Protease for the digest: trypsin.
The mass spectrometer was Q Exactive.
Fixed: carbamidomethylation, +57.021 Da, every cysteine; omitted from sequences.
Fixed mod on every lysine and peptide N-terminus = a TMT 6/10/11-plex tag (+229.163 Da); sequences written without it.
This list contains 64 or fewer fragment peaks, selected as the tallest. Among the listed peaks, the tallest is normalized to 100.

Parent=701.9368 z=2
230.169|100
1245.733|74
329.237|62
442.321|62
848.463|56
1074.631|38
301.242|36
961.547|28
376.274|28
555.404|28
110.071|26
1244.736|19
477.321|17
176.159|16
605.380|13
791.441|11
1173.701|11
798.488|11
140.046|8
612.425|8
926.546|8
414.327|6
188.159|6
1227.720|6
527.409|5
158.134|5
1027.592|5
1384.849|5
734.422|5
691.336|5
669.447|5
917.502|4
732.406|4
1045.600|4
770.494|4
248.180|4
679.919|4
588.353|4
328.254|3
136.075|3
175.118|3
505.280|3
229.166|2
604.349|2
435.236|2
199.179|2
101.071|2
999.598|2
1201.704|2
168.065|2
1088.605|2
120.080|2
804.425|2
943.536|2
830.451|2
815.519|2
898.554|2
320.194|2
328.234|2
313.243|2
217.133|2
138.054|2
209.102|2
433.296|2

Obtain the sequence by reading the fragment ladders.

Precursor m/z = 701.9368, charge = 2+, neutral mass = 1401.859 Da.

Stepping through the y ions from the C-terminus, beginning from water plus a proton (19.018):
y1 376.274: +357.256 = K(+229.16)
y2 477.321: +101.047 = T
y3 605.380: +128.059 = Q
y4 734.422: +129.042 = E
y5 791.441: +57.019 = G
y6 848.463: +57.022 = G
y7 961.547: +113.084 = L/I
y8 1074.631: +113.084 = L/I
Taking the last y ion from MH+ leaves 328.24 = V with the terminal +229.16

In the b series, reading runs from the N-terminus and begins at a proton (1.007):
b1 329.237: +328.230 = V with the terminal +229.16
b2 442.321: +113.084 = L/I
b3 555.404: +113.083 = L/I
b4 612.425: +57.021 = G
b5 669.447: +57.022 = G
b6 798.488: +129.041 = E
b7 926.546: +128.058 = Q
b8 1027.592: +101.046 = T
The gap from the last b ion to the whole peptide (MH+, less water) is 357.26, which corresponds to K(+229.16)

The peptide VLIGGEQTK is the match, with a theoretical mass of 1401.860 Da. The ladders do not distinguish L from I.

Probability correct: 99%
Labelled peaks: 376.274 y1, 477.321 y2, 605.380 y3, 734.422 y4, 791.441 y5, 848.463 y6, 961.547 y7, 1074.631 y8, 329.237 b1, 442.321 b2, 555.404 b3, 612.425 b4, 669.447 b5, 798.488 b6, 926.546 b7, 1027.592 b8, 588.353 y3-NH3, 830.451 y6-H2O, 943.536 y7-H2O, 301.242 a1, 414.327 a2, 527.409 a3, 770.494 a6, 898.554 a7, 999.598 a8, 101.071 immonium Q, 230.169 whole tag